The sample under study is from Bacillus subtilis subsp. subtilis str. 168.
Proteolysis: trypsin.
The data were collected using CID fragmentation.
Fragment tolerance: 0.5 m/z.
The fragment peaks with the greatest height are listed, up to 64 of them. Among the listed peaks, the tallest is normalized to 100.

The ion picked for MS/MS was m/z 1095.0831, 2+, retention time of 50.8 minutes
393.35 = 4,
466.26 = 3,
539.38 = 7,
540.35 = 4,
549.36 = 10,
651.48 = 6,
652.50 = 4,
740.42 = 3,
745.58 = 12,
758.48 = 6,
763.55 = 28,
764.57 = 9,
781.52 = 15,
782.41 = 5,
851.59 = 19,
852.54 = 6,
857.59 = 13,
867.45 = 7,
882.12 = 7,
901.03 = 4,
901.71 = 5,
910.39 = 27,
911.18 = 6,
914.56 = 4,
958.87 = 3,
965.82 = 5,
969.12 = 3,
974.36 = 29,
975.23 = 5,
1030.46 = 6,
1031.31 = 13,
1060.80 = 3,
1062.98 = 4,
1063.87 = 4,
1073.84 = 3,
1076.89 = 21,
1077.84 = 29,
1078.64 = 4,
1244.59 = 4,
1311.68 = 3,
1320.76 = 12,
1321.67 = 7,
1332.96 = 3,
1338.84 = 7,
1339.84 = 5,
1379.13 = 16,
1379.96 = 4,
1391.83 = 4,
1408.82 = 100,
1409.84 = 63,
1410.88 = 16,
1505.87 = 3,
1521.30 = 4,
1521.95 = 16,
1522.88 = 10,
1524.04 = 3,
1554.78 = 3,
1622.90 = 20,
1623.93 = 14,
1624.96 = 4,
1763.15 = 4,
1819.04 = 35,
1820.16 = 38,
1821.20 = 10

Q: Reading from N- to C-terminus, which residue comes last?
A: The residue is lysine (K).

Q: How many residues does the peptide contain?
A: Length: 19 residues.

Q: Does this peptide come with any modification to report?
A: No, none to report.

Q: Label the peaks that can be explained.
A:
- b5-H2O, 549.36
- b7-H2O, 763.55
- y6 or b7-NH3, 764.57
- b7, 781.52
- b7 13C, 782.41
- y7, 851.59
- y7 13C, 852.54
- y16-H2O(2+), 901.03
- y16(2+), 910.39
- y17(2+), 974.36
- y11, 1311.68
- b12-H2O, 1320.76
- b12, 1338.84
- b12 13C, 1339.84
- y12-NH3, 1391.83
- y12, 1408.82
- y12 13C, 1409.84
- y13, 1521.95
- y13 13C, 1522.88
- y14, 1622.90
- y14 13C, 1623.93
- b16-H2O, 1763.15
- y16, 1819.04
- y16 13C, 1820.16

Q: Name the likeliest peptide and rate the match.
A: EIKPVTLPTDEDSILEYVK
Match confidence: almost certain, 99%

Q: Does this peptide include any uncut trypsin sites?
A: It has none.

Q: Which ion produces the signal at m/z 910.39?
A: It is y16(2+) at m/z 910.39: the last 16 residues (PVTLPTDEDSILEYVK), charge 2+.

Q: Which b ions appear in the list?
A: b7 and b12.